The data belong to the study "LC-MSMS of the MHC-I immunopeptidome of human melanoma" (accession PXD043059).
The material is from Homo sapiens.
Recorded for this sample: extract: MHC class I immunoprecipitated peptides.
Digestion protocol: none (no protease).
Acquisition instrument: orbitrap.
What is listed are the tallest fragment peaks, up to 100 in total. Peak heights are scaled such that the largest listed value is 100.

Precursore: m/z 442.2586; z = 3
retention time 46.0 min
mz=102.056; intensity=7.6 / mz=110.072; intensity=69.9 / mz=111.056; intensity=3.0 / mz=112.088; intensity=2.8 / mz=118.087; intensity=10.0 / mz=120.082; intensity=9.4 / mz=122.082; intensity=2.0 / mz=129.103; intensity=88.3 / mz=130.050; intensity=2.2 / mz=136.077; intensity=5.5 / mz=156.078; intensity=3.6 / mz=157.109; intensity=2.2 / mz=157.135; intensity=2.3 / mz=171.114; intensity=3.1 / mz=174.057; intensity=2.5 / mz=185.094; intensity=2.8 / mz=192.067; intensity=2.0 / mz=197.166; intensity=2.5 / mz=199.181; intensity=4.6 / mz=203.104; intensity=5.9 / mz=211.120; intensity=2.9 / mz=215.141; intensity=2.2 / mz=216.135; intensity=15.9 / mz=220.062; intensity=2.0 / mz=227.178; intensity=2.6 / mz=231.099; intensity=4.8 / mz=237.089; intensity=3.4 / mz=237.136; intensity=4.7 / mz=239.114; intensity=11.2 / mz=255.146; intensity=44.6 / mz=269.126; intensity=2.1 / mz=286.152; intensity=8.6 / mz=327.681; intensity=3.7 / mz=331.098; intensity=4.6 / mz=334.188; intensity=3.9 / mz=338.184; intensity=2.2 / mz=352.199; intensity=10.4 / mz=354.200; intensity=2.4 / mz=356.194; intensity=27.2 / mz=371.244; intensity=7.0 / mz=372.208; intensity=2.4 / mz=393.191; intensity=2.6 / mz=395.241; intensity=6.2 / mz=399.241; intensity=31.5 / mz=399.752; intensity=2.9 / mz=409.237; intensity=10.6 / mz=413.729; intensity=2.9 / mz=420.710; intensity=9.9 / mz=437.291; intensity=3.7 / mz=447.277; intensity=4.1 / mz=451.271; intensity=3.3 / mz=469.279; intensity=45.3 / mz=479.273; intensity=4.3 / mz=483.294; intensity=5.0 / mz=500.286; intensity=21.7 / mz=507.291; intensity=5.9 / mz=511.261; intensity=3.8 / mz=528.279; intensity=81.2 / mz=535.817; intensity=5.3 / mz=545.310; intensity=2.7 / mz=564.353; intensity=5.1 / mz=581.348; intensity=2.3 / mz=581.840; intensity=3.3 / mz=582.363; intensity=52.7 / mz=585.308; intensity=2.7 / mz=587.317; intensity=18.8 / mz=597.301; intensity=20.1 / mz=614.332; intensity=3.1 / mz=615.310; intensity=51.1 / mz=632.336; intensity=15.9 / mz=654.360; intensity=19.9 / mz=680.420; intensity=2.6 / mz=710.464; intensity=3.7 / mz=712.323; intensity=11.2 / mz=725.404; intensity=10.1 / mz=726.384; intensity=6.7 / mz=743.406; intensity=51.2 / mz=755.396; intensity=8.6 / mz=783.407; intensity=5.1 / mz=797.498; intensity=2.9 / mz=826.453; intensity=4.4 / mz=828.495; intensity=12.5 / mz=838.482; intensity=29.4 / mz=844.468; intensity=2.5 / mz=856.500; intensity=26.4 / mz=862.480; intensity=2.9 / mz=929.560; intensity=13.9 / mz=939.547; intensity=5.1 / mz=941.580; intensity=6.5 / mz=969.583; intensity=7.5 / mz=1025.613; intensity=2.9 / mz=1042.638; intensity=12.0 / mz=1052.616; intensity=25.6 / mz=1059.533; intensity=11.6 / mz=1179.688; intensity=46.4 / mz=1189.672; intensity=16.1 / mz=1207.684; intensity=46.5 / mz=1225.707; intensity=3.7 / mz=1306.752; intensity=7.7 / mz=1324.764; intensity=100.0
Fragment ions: 1324.764 -> prec | 528.279 -> b4 | 110.072 -> imm(H) | 582.363 -> y5 | 743.406 -> b6 | 615.310 -> b5 | 1207.684 -> b10 | 1179.688 -> a10 | 469.279 -> y4 | 255.146 -> y2 | 399.241 -> b3 | 838.482 -> b7-H2O | 356.194 -> y3 | 856.500 -> b7 | 1052.616 -> b9-H2O | 500.286 -> a4 | 597.301 -> b5-H2O | 587.317 -> a5 | 1189.672 -> b10-H2O | 216.135 -> int SK | 828.495 -> a7 | 239.114 -> int TH | 352.199 -> int LTH | 725.404 -> b6-H2O | 118.087 -> y1 | 286.152 -> b2 | 102.056 -> imm(E) | 969.583 -> b8 | 371.244 -> a3 | 726.384 -> b6-NH3 | 941.580 -> a8 | 535.817 -> b9^2 | 564.353 -> y5-H2O | 237.136 -> y2-H2O | 199.181 -> int IL-CO | 334.188 -> int LTH-H2O | 511.261 -> b4-NH3 | 710.464 -> y6 | 451.271 -> y4-H2O | 797.498 -> y7 | 211.120 -> int TH-CO | 112.088 -> imm(R-NH3) | 227.178 -> int IL | 372.208 -> b6^2 | 215.141 -> int LT | 338.184 -> y3-H2O | 269.126 -> b2-NH3
Peptide call: RELESKILTHV
Match confidence: secure
Formula: C58H101N17O18 | Intensity explained: 73% | Measured neutral mass: 1323.754 Da | Order not shown by the fragments: R1-E2